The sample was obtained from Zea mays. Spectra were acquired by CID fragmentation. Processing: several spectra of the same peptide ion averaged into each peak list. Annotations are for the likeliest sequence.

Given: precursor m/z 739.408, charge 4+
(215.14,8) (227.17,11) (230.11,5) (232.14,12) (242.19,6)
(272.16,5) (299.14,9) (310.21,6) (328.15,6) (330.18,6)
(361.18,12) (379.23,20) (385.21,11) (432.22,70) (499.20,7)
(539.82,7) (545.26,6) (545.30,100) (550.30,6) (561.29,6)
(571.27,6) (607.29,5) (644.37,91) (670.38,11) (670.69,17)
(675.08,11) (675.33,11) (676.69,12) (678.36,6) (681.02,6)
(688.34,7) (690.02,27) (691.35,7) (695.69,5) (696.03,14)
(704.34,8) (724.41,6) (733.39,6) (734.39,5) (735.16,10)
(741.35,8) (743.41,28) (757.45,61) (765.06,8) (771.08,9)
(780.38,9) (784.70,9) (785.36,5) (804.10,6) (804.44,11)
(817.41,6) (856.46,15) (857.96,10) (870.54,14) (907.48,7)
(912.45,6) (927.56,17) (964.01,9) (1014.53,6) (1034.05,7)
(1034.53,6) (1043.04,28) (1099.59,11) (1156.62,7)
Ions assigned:
545.30 y5
644.37 y6
432.22 y4
757.45 y7
743.41 b12²⁺
1043.04 b18²⁺
379.23 y7²⁺
927.56 y9
856.46 b14²⁺
870.54 y8
676.69 b17³⁺
361.18 y3
232.14 y2
227.17 II internal
1099.59 b19²⁺
804.44 b21³⁺ isotope
735.16 precursor-NH3⁴⁺
771.08 b20³⁺
964.01 b16²⁺
215.14 b2
678.36 y13-NH3²⁺
804.10 b21³⁺
242.19 IK internal
733.39 b19³⁺
328.15 PET internal
1014.53 b17²⁺
1034.53 b18-NH3²⁺
310.21 b3-H2O
272.16 TGI internal
230.11 QT internal
695.69 b18³⁺
Rank 1: ITIKPQTDRWVFPETNTGIIVLAEGR
Reliability: good, 90%
Calculated mass: 2953.6025 Da; Cleavages seen: 12 of 25